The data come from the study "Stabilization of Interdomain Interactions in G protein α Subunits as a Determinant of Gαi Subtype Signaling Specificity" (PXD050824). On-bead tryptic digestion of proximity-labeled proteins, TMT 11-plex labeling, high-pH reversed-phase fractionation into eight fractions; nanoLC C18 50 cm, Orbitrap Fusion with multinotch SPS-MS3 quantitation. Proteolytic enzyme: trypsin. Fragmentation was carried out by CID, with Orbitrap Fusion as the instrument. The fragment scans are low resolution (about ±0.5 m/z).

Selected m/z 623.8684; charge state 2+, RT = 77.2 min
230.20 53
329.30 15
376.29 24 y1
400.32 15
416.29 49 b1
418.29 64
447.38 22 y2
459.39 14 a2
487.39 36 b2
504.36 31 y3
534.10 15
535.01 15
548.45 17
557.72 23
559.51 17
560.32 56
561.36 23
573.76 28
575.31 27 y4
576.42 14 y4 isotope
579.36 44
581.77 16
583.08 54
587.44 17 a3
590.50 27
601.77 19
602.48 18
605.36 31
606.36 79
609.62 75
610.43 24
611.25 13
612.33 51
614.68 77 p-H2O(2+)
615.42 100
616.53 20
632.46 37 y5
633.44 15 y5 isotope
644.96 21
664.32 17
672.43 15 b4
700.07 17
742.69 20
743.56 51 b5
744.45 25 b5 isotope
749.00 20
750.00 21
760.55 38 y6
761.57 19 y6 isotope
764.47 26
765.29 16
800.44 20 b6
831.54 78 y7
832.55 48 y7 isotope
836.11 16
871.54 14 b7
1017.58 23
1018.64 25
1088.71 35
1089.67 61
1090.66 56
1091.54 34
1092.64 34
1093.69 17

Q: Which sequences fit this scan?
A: [TMT6plex]-WAQGAGAK[TMT6plex] (confident)

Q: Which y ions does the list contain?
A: y1, y2, y3, y4, y5, y6 and y7.

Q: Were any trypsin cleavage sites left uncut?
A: Count: 0.